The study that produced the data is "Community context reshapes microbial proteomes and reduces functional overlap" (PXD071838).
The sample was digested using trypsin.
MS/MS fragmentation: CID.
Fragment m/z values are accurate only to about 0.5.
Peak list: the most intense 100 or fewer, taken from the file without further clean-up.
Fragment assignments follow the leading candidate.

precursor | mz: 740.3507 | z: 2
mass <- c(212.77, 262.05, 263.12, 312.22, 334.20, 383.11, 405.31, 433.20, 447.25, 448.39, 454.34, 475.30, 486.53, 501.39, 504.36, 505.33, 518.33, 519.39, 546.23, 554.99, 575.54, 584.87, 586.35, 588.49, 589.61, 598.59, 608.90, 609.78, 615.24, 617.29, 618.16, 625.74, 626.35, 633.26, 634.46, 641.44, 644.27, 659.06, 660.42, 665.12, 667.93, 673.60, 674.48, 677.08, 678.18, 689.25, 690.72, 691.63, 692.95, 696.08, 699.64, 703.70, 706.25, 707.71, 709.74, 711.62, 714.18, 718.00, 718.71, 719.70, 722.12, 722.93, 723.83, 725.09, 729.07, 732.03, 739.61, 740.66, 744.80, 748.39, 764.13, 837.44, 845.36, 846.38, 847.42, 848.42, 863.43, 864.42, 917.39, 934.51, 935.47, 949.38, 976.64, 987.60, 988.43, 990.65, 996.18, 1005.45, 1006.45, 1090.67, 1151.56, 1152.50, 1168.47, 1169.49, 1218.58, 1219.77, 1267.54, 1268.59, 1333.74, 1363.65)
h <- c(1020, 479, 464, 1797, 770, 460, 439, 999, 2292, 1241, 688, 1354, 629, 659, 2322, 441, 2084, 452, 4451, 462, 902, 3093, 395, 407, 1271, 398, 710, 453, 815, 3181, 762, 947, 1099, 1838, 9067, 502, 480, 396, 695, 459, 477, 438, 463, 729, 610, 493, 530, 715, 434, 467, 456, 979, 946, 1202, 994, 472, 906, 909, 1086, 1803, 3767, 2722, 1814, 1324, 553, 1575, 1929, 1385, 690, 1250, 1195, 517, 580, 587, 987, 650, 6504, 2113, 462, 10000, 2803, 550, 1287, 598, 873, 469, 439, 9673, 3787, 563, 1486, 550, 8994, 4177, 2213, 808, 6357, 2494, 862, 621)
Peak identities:
- 262.05: y2 +DK
- 504.36: y4 +NQ
- 633.26: y5 +E
- 748.39: y6 +D
- 863.43: y7 +D
- 934.51: y8 +A
- 1005.45: y9 +A
- 1168.47: y10 +Y
- 584.87: y10^2
- 1267.54: y11 +V
- 634.46: y11^2
- 312.22: b3 +VIV
- 475.30: b4 +Y
- 546.23: b5 +A
- 617.29: b6 +A
- 847.42: b8 +DD
- 1218.58: b11 +ENQ
- 615.24: y5-18
- 845.36: y7-18
- 846.38: y7-17
- 917.39: y8-17
- 988.43: y9-17
- 1363.65: y12-17
- 447.25: a4
- 518.33: a5
- 505.33: y4 13C
- 618.16: b6 13C
- 848.42: b8 13C
- 864.42: y7 13C
- 935.47: y8 13C
- 1006.45: y9 13C
- 1169.49: y10 13C
- 1219.77: b11 13C
- 1268.59: y11 13C
Ranking: {"VIVYAADDENQDK": "confident, 99%"}
Modifications: none; Calculated mass: 1478.6889 Da; Bond coverage: 9 of 12; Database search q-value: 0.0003; Protein's organism: Butyrivibrio fibrisolvens; Order not fixed by the main ion series: V1-I2, N10-Q11, D12-K13